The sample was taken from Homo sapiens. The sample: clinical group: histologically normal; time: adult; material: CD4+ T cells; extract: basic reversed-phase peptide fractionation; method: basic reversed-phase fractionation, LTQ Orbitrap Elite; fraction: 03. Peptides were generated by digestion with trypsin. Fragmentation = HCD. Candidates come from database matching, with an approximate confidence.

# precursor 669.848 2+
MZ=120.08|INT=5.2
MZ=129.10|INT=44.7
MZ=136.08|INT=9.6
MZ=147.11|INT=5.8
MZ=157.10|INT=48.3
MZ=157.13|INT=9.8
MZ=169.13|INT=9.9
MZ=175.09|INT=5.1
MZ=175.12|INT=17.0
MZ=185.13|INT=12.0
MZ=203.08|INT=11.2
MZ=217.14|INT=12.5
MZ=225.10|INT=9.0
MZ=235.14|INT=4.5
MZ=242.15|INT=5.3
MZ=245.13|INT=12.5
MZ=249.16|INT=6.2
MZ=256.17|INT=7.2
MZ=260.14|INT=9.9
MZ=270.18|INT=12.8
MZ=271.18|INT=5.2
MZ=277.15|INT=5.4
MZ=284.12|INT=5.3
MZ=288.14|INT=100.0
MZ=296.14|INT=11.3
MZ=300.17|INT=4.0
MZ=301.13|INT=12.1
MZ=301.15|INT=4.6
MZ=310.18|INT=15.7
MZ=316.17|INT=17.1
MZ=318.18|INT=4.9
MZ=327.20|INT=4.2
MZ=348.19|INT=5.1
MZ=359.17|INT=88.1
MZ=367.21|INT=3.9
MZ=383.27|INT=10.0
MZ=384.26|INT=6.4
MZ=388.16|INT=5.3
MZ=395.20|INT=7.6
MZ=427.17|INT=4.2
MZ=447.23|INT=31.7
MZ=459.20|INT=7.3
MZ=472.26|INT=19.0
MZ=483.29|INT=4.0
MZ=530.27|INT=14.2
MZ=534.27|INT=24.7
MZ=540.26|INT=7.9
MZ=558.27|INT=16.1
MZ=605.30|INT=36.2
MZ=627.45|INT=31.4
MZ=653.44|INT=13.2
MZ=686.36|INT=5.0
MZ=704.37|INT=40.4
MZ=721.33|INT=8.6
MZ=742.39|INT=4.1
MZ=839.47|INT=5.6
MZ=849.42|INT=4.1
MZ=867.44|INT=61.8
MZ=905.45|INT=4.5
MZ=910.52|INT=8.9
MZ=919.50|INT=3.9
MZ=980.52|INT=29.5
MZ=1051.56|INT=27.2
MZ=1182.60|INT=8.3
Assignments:
| m/z | ion |
|---|---|
| 147.11 | y1 +K |
| 310.18 | y2 +Y |
| 447.23 | y3 +H |
| 534.27 | y4 +S |
| 605.30 | y5 +A |
| 704.37 | y6 +V |
| 867.44 | y7 +Y |
| 980.52 | y8 +L |
| 1051.56 | y9 +A |
| 1182.60 | y10 +M |
| 157.10 | b1 +[Carbamyl]-L |
| 288.14 | b2 +M |
| 359.17 | b3 +A |
| 472.26 | b4 +L |
| 686.36 | y6-H2O |
| 849.42 | y7-H2O |
| 129.10 | a1 |
| 260.14 | a2 |
| 157.13 | internal-AL-CO |
| 175.09 | internal-MA-CO |
| 185.13 | internal-AL |
| 203.08 | internal-MA |
| 225.10 | internal-SH |
| 249.16 | internal-LY-CO |
| 277.15 | internal-LY |
| 296.14 | internal-ASH |
| 301.13 | internal-HY |
| 316.17 | internal-MAL |
| 348.19 | internal-ALY |
| 388.16 | internal-SHY |
| 395.20 | internal-VASH |
| 459.20 | internal-ASHY |
| 136.08 | Imm-Y |
Suggested sequence: [Carbamyl]-LMALYVASHYK
Confidence in the match: secure
Lower-ranked matches: nothing close
Formula: C62H95N15O16S | Calculated monoisotopic mass: 1337.6802 Da | Explained intensity: 74% | Backbone bonds with an ion: 10 of 10 | Measured neutral mass: 1337.681 Da | Order not fixed by the main ion series: none